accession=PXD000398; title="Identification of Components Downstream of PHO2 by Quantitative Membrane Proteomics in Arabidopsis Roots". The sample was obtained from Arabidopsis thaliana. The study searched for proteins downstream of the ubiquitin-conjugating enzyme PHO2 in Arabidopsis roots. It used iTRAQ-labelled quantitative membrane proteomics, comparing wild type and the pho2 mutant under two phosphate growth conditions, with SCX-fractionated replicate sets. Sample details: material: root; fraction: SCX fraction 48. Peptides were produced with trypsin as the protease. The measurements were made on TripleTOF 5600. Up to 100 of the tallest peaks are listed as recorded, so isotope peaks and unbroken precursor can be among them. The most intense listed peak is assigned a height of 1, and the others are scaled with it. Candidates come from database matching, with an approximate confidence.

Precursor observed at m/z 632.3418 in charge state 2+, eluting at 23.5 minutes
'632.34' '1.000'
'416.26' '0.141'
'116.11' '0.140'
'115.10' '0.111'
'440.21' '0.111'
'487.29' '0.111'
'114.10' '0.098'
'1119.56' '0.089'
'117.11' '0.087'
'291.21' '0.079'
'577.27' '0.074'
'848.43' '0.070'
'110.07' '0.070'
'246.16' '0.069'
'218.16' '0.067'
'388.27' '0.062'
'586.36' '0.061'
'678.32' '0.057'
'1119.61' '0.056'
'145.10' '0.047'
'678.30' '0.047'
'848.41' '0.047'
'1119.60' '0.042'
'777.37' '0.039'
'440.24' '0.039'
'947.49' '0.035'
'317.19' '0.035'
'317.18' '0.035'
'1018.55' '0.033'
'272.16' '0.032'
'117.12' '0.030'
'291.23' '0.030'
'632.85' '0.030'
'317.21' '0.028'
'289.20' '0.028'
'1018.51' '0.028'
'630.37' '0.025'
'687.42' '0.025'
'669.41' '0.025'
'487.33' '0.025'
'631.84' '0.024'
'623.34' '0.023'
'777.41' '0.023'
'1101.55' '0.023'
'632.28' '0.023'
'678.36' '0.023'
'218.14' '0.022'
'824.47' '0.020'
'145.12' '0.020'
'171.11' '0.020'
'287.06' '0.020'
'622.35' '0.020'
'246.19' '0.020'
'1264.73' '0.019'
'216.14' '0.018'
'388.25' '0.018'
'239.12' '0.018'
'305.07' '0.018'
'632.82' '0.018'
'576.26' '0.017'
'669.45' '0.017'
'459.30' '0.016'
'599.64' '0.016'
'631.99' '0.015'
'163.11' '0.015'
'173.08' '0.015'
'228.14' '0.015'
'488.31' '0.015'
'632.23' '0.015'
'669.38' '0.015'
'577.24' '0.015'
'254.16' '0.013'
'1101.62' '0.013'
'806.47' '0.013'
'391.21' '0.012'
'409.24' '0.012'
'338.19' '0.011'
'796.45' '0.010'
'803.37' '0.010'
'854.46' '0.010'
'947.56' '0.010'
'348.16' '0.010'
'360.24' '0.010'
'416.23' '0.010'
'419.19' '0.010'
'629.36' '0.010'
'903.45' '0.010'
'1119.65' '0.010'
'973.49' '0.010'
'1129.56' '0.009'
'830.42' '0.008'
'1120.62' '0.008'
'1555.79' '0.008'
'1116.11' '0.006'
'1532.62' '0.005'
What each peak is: 291.21: y1 | 440.21: y2 | 577.27: y3 | 678.32: y4 | 848.43: y6 | 947.49: y7 | 1018.55: y8 | 246.16: b1 | 317.19: b2 | 416.26: b3 | 586.36: b5 | 687.42: b6 | 824.47: b7 | 973.49: b8 | 830.42: y6-18 | 669.41: b6-18 | 806.47: b7-18 | 218.16: a1 | 289.20: a2 | 388.27: a3 | 623.34: precursor-18(2+) | 632.34: precursor(2+) | 272.16: internal-AVT | 287.06: internal-HC[Methylthio] | 114.10: tag reporter | 115.10: tag reporter | 116.11: tag reporter | 117.11: tag reporter | 117.12: tag reporter | 632.85: precursor(2+) iso1
Rank 1: [iTRAQ4plex]-TAVAVTHC[Methylthio]K[iTRAQ4plex]
How sure: 99%
Other contenders: none in contention
Share of listed intensity explained: 64%; Bond coverage: 7 of 8; Precursor neutral mass: 1262.669 Da; Residues whose order the peaks leave open: A4-V5